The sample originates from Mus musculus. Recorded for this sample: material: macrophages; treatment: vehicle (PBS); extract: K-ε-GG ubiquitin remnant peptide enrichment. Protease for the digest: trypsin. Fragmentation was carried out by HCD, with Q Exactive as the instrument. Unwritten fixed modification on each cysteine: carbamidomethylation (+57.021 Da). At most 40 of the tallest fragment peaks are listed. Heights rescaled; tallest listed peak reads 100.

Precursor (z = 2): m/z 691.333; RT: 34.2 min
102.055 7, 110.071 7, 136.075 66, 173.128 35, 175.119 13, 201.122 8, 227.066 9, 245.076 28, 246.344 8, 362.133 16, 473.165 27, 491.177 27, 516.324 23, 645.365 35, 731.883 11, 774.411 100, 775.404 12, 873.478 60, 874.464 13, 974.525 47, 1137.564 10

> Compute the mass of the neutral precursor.
Taking the proton mass 1.00728 off the m/z and then multiplying by 2 gives 1380.651 Da.

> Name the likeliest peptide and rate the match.
EDYTVEEK[+114.0429]VR
Estimated confidence: 0.99
Also possible: none close

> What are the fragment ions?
{"y1": 175.119, "y3": 516.324, "y4": 645.365, "y5": 774.411, "y6": 873.478, "y7": 974.525, "b2": 245.076, "b2-H2O": 227.066, "b4-H2O": 491.177, "a1": 102.055, "int(TV-CO)": 173.128, "int(TV)": 201.122, "imm Y": 136.075}